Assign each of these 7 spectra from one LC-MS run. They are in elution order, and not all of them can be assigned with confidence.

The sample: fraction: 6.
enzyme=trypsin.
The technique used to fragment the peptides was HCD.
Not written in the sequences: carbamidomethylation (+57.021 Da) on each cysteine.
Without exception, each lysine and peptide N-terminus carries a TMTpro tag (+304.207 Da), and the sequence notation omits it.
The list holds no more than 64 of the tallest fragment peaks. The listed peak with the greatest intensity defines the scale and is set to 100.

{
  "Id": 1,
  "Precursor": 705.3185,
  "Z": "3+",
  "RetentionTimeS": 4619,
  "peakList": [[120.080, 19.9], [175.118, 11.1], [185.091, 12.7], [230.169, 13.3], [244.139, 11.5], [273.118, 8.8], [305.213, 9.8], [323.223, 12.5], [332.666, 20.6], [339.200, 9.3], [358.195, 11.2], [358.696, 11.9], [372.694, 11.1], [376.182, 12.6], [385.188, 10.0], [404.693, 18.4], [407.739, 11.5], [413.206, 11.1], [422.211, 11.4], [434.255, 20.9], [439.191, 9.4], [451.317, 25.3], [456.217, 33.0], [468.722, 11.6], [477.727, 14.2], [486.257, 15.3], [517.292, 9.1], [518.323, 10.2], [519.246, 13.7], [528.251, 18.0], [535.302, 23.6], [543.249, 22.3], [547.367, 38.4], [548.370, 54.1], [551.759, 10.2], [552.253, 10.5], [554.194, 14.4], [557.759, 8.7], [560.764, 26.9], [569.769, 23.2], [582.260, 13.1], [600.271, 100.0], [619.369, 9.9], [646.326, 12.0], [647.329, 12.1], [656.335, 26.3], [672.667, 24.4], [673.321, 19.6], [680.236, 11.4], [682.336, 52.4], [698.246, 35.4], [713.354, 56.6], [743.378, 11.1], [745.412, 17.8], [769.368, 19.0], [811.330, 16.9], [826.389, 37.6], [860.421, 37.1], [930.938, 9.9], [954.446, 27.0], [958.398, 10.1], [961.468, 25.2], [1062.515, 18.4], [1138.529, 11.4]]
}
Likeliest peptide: ETM[+15.9949]SGQTTFLGSPDS[+79.9663]R (prob. 98%)
Fragment assignments: 120.080 is immonium F | 175.118 is y1 | 185.091 is internal SP | 244.139 is y2-H3PO4 | 273.118 is internal SGQ | 305.213 is tag ion | 434.255 is b1 | 456.217 is y4-H3PO4 | 517.292 is b2-H2O | 535.302 is b2 | 543.249 is y5-H3PO4 | 554.194 is y4 | 600.271 is y6-H3PO4 | 680.236 is y6-H2O | 682.336 is b3 | 698.246 is y6 | 713.354 is y7-H3PO4 | 769.368 is b4 | 811.330 is y7 | 826.389 is b5 | 860.421 is y8-H3PO4 | 954.446 is b6 | 958.398 is y8 | 961.468 is y9-H3PO4 | 1062.515 is y10-H3PO4 | 1138.529 is b8-H2O

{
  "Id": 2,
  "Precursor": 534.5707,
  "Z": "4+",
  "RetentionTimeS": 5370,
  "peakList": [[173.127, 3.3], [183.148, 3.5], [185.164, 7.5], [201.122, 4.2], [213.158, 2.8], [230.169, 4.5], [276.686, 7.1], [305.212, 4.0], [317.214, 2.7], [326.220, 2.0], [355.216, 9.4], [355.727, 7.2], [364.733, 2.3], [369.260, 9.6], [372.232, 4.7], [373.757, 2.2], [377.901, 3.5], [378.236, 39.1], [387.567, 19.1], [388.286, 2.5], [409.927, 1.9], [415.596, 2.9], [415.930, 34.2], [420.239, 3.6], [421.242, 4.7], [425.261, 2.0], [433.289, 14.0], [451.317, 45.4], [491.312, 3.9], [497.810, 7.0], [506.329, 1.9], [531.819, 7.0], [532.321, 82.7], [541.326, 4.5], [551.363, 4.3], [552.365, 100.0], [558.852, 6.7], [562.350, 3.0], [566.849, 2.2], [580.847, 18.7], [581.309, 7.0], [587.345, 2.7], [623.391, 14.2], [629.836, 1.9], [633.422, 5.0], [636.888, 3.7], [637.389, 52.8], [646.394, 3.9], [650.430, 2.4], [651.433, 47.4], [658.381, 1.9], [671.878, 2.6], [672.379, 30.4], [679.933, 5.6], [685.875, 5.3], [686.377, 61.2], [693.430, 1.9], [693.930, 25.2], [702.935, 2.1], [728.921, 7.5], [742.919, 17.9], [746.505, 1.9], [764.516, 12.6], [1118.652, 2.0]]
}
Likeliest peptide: KQES[+79.9663]PLLVTK (prob. 99%)
Fragment assignments: 173.127 is internal VT-CO | 185.164 is internal LV-CO | 201.122 is internal VT | 213.158 is internal LV | 276.686 is y2²⁺ | 305.212 is tag ion | 317.214 is y3-H2O²⁺ | 326.220 is y3²⁺ | 369.260 is b1²⁺ | 373.757 is y4-H2O²⁺ | 433.289 is b2²⁺ | 451.317 is y1 | 497.810 is b3²⁺ | 532.321 is b4-H3PO4²⁺ | 552.365 is y2 | 580.847 is b5-H3PO4²⁺ | 581.309 is b4²⁺ | 629.836 is b5²⁺ | 633.422 is y3-H2O | 637.389 is b6-H3PO4²⁺ | 651.433 is y3 | 686.377 is b6²⁺ | 693.930 is b7-H3PO4²⁺ | 742.919 is b7²⁺ | 746.505 is y4-H2O | 764.516 is y4

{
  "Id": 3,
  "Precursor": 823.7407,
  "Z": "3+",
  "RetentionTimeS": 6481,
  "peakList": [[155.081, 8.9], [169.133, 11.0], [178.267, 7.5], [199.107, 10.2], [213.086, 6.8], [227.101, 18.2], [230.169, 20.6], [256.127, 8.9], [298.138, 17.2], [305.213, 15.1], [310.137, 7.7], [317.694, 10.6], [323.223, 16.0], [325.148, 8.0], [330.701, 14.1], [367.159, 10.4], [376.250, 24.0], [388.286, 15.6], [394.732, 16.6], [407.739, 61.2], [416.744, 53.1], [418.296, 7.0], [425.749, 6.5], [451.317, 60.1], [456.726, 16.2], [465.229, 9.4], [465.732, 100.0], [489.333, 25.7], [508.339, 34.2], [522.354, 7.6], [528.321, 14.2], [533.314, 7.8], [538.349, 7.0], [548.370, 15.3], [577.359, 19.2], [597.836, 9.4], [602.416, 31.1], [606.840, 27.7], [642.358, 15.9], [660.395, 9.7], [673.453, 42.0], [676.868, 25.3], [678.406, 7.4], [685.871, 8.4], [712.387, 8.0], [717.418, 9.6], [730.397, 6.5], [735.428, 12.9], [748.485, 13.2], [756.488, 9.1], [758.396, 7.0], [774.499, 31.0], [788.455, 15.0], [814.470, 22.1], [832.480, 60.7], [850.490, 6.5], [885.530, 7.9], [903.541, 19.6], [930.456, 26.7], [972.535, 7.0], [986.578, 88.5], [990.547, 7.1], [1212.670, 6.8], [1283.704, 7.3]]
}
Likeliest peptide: ALLATET[+79.9663]PEASAPGTS[+79.9663]GK (prob. 90%) / ALLATET[+79.9663]PEASAPGT[+79.9663]SGK (prob. 5%)
Fragment assignments, taking the likeliest candidate: 155.081 is internal PG | 199.107 is internal PE-CO | 227.101 is internal PE | 256.127 is internal SAP | 298.138 is internal PEA | 305.213 is tag ion | 376.250 is b1 | 416.744 is y6-H3PO4²⁺ | 451.317 is y1 | 456.726 is y6-H2O²⁺ | 465.732 is y6²⁺ | 489.333 is b2 | 508.339 is y2 | 577.359 is y3-H3PO4 | 602.416 is b3 | 673.453 is b4 | 678.406 is y4-H3PO4 | 735.428 is y5-H3PO4 | 756.488 is b5-H2O | 774.499 is b5 | 832.480 is y6-H3PO4 | 885.530 is b6-H2O | 903.541 is b6 | 930.456 is y6 | 986.578 is b7-H3PO4 | 990.547 is y8-H3PO4 | 1212.670 is b9-H3PO4 | 1283.704 is b10-H3PO4

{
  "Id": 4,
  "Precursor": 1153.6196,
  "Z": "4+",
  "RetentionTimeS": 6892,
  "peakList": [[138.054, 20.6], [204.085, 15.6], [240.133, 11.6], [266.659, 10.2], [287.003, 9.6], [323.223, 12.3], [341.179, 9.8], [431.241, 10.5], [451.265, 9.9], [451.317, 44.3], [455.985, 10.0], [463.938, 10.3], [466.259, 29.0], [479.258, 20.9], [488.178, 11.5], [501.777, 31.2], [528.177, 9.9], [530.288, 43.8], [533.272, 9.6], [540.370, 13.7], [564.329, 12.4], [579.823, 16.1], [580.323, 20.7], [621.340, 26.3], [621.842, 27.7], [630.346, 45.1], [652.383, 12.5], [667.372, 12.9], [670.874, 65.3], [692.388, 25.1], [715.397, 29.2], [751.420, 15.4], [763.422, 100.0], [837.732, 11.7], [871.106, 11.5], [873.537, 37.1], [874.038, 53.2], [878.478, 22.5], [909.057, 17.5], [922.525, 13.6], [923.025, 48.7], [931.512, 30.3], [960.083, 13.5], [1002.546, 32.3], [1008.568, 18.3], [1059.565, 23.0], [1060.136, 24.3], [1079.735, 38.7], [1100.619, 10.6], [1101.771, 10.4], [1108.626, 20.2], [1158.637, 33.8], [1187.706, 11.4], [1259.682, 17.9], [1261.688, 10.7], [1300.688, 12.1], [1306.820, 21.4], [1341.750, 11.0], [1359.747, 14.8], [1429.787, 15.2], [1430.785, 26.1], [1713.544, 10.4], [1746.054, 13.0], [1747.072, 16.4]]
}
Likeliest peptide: SATQAPAAGVTVAAATTSTM[+15.9949]STVTVTAPATAVTGS[+79.9663]PVKK (prob. 85%)
Fragment assignments: 240.133 is internal APA | 341.179 is internal TAPA | 451.317 is y1 | 540.370 is y4²⁺ | 564.329 is b3 | 652.383 is y6²⁺ | 692.388 is b4 | 763.422 is b5 | 873.537 is y12-H3PO4²⁺ | 874.038 is y12-H3PO4²⁺ M+1 | 909.057 is y13-H3PO4²⁺ | 922.525 is y12²⁺ | 931.512 is b7 | 1002.546 is b8 | 1008.568 is y14²⁺ | 1059.565 is b9 | 1079.735 is y4 | 1108.626 is y16²⁺ | 1158.637 is b10 | 1259.682 is b11 | 1306.820 is y7-H3PO4 | 1429.787 is b13 | 1430.785 is b13 M+1 | 1746.054 is y12-H3PO4 | 1747.072 is y12-H3PO4 M+1

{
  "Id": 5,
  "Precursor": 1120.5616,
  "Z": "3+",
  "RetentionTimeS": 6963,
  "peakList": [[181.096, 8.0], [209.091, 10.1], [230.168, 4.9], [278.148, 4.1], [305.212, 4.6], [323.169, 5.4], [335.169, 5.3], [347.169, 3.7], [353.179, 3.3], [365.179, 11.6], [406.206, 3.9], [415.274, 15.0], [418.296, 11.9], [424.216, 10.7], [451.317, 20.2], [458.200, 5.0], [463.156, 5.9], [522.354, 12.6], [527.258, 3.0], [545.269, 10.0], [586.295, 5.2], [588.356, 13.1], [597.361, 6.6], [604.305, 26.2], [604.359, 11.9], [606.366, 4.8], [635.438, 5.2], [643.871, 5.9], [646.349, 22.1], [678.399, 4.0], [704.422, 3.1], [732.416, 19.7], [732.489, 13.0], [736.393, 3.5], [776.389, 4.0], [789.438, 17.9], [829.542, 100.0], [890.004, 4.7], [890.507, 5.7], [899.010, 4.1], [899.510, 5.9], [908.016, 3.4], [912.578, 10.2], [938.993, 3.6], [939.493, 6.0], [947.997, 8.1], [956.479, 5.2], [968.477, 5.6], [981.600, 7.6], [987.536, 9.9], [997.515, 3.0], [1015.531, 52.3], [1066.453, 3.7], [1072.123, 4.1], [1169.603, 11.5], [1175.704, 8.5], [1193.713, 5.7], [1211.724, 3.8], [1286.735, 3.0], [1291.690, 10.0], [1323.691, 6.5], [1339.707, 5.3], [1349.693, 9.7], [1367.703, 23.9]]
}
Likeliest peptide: LGEQGPEPGPTPPQTPT[+79.9663]PPST[+79.9663]PPLAK (prob. 80%) / LGEQGPEPGPTPPQT[+79.9663]PTPPST[+79.9663]PPLAK (prob. 10%)
Fragment assignments, taking the likeliest candidate: 305.212 is tag ion | 323.169 is internal PPQ | 353.179 is internal PGPT | 415.274 is y5²⁺ | 418.296 is b1 | 424.216 is internal TPPQ | 451.317 is y1 | 463.156 is internal T[+79.9663]PPS | 522.354 is y2 | 597.361 is y9-H3PO4²⁺ | 604.359 is b3 | 635.438 is y3 | 646.349 is y9²⁺ | 704.422 is a4 | 732.416 is b4 | 732.489 is y4 | 736.393 is y11-H3PO4²⁺ | 789.438 is b5 | 829.542 is y5 | 912.578 is y6-H3PO4 | 947.997 is y15-H3PO4²⁺ | 987.536 is a7 | 997.515 is b7-H2O | 1015.531 is b7 | 1169.603 is b9 | 1193.713 is y9-H3PO4 | 1291.690 is y9 | 1339.707 is a11 | 1349.693 is b11-H2O | 1367.703 is b11

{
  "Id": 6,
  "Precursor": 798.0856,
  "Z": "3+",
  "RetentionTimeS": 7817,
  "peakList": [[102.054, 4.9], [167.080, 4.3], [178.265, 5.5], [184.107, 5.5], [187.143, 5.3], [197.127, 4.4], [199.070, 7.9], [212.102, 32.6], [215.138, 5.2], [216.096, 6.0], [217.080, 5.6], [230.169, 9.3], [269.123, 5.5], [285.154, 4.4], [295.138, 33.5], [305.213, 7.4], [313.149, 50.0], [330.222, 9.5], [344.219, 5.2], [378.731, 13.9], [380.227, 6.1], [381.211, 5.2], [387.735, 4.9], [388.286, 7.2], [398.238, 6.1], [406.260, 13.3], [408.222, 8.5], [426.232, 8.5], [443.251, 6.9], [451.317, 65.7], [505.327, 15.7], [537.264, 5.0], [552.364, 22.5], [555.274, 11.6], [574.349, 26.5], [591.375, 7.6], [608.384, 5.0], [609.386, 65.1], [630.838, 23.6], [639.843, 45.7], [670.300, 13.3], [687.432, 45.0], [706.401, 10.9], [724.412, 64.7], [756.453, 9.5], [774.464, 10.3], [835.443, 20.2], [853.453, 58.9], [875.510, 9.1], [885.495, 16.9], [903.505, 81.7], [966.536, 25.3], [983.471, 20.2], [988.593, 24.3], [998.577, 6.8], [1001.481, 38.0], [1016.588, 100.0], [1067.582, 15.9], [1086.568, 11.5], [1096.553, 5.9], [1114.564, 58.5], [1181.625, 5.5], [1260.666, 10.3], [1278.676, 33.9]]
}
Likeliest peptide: TVS[+79.9663]ISEIPNTLEDGTK (prob. 98%)
Fragment assignments: 102.054 is immonium E | 184.107 is internal PN-CO | 187.143 is internal TL-CO | 197.127 is internal TL-H2O | 199.070 is internal SE-H2O | 212.102 is internal PN | 215.138 is internal TL | 216.096 is internal NT | 217.080 is internal SE | 295.138 is internal PNT-H2O | 305.213 is tag ion | 313.149 is internal PNT | 406.260 is b1 | 426.232 is internal IPNT | 443.251 is internal ISEI | 451.317 is y1 | 505.327 is b2 | 552.364 is y2 | 555.274 is internal PNTLE | 574.349 is b3-H3PO4 | 591.375 is y3-H2O | 609.386 is y3 | 630.838 is y9-H2O²⁺ | 639.843 is y9²⁺ | 670.300 is internal PNTLED | 687.432 is b4-H3PO4 | 706.401 is y4-H2O | 724.412 is y4 | 774.464 is b5-H3PO4 | 835.443 is y5-H2O | 853.453 is y5 | 903.505 is b6-H3PO4 | 966.536 is y6 | 983.471 is b6-H2O | 1001.481 is b6 | 1016.588 is b7-H3PO4 | 1067.582 is y7 | 1086.568 is a7 | 1096.553 is b7-H2O | 1114.564 is b7 | 1181.625 is y8 | 1260.666 is y9-H2O | 1278.676 is y9

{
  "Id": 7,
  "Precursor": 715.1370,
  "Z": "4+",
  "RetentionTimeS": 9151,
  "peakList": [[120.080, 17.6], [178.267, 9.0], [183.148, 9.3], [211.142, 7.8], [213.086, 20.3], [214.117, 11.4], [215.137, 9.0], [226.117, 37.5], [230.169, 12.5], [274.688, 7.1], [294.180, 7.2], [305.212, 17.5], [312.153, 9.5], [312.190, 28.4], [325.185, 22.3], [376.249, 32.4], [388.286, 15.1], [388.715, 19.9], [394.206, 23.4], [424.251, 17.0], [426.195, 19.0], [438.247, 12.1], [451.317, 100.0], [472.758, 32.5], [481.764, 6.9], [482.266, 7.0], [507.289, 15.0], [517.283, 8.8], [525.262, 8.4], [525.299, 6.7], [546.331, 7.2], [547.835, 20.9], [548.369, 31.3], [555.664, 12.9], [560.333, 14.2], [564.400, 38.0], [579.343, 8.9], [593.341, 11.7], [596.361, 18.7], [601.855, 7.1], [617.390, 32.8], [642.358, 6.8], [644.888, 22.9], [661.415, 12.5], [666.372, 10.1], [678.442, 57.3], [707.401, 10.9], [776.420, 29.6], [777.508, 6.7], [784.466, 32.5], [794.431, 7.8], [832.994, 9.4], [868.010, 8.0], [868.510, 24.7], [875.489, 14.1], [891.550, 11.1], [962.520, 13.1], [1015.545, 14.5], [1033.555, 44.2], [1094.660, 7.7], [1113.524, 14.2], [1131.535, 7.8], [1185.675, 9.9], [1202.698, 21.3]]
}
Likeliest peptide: APSFS[+79.9663]VSAPQVSIPDVNVNLK (prob. 90%) / APSFSVS[+79.9663]APQVSIPDVNVNLK (prob. 5%)
Fragment assignments, taking the likeliest candidate: 120.080 is immonium F | 183.148 is internal IP-CO | 211.142 is internal IP | 213.086 is internal PD | 214.117 is internal VN | 226.117 is internal PQ | 305.212 is tag ion | 312.153 is internal PDV | 325.185 is internal PQV | 376.249 is b1 | 426.195 is internal PDVN | 451.317 is y1 | 525.262 is internal PDVNV | 525.299 is internal PQVSI | 560.333 is b3 | 564.400 is y2 | 593.341 is y8-NH3²⁺ | 601.855 is y8²⁺ | 661.415 is y3-NH3 | 678.442 is y3 | 707.401 is b4 | 776.420 is b5-H3PO4 | 777.508 is y4 | 875.489 is b6-H3PO4 | 891.550 is y5 | 962.520 is b7-H3PO4 | 1033.555 is b8-H3PO4 | 1113.524 is b8-H2O | 1131.535 is b8 | 1185.675 is y8-NH3 | 1202.698 is y8